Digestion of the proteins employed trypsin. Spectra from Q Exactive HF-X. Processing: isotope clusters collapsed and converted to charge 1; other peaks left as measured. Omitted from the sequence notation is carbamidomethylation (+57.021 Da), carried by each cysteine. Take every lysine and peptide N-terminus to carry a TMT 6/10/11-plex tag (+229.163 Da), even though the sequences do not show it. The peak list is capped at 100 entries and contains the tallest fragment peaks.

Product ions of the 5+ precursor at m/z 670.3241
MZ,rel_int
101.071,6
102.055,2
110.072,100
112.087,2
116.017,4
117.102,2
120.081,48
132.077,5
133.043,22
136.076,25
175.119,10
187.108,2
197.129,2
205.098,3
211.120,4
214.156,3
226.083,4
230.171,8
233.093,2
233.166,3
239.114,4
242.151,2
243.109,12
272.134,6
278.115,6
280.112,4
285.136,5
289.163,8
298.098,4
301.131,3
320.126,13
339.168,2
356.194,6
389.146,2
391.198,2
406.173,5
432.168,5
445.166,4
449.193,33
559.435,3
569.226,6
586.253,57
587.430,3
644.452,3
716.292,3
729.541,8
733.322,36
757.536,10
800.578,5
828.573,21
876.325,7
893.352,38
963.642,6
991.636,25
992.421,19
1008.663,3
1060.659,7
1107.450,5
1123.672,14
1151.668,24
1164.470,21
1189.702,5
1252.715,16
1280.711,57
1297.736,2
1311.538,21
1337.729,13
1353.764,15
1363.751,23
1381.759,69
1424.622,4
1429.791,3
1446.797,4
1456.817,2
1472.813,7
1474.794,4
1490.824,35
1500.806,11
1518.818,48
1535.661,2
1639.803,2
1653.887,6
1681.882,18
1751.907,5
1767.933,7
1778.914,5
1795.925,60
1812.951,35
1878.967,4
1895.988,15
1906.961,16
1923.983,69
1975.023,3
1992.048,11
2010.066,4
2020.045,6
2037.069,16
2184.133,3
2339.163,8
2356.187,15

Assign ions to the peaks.
175.12: y1 +R, 289.16: y2 +N, 449.19: y3 +C, 586.25: y4 +H, 733.32: y5 +F, 893.35: y6 +C, 992.42: y7 +V, 1107.45: y8 +D, 1164.47: y9 +G, 1311.54: y10 +F, 1424.62: y11 +L, 587.43: b1 +K, 644.45: b2 +G, 757.54: b3 +L, 828.57: b4 +A, 991.64: b5 +Y, 1151.67: b6 +C, 1280.71: b7 +E, 1381.76: b8 +T, 1518.82: b9 +H, 1681.88: b10 +Y, 1795.93: b11 +N, 1923.98: b12 +Q, 2037.07: b13 +L, 2184.13: b14 +F, 2356.19: b16 +GD, 272.13: y2-NH3, 432.17: y3-NH3, 569.23: y4-NH3, 716.29: y5-NH3, 876.33: y6-NH3, 1535.66: y12-NH3, 1363.75: b8-H2O, 1500.81: b9-H2O, 1778.91: b11-NH3, 1906.96: b12-NH3, 2020.05: b13-NH3, 2339.16: b16-NH3, 559.44: a1, 729.54: a3, 800.58: a4, 963.64: a5, 1123.67: a6, 1252.72: a7, 1353.76: a8, 1490.82: a9, 1653.89: a10, 1767.93: a11, 1895.99: a12, 205.10: internal FG, 211.12: internal TH-CO, 214.16: internal QL-CO, 239.11: internal TH, 242.15: internal QL, 243.11: internal NQ, 278.12: internal YN, 285.14: internal FH, 298.10: internal HC, 301.13: internal HY, 320.13: internal FGD, 356.19: internal NQL, 406.17: internal YNQ, 445.17: internal CFH, 101.07: immonium Q, 102.06: immonium E, 110.07: immonium H, 112.09: immonium R-NH3, 120.08: immonium F, 133.04: immonium C(cam), 136.08: immonium Y, 230.17: cleaved tag

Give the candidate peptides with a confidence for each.
- KGLAYCETHYNQLFGDVCFHCNR (near certain)

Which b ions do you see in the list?
b1, b2, b3, b4, b5, b6, b7, b8, b9, b10, b11, b12, b13, b14 and b16.

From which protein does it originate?
LIM and senescent cell antigen-like-containing domain protein 1 (LIMS1, P48059), residues 235 to 257.

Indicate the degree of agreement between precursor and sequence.
Compared with the calculated m/z (670.3241), the error amounts to 0.0 ppm.